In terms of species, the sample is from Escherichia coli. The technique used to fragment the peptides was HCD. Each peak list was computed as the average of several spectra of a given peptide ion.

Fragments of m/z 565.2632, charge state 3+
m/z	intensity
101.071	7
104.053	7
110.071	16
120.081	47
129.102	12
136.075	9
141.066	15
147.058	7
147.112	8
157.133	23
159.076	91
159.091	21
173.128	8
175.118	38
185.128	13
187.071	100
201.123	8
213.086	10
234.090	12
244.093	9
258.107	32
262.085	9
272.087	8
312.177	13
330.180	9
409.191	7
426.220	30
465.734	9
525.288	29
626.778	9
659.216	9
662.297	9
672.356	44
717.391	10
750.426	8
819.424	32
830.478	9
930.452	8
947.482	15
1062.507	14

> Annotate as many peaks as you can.
m/z 175.12: y1
m/z 312.18: y2
m/z 426.22: y3
m/z 525.29: y4
m/z 672.36: y5
m/z 819.42: y6
m/z 947.48: y7
m/z 1062.51: y8
m/z 626.78: y10++
m/z 187.07: b1
m/z 258.11: b2
m/z 409.19: y3-NH3
m/z 930.45: y7-NH3
m/z 465.73: y7-NH3++
m/z 159.08: a1
m/z 157.13: internal AL-CO
m/z 173.13: internal LS-CO
m/z 185.13: internal AL
m/z 201.12: internal LS
m/z 244.09: internal DQ
m/z 101.07: immonium Q
m/z 110.07: immonium H
m/z 120.08: immonium F

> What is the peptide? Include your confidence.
{"(pam)-DAALSCDQFFVNHR": "99%"}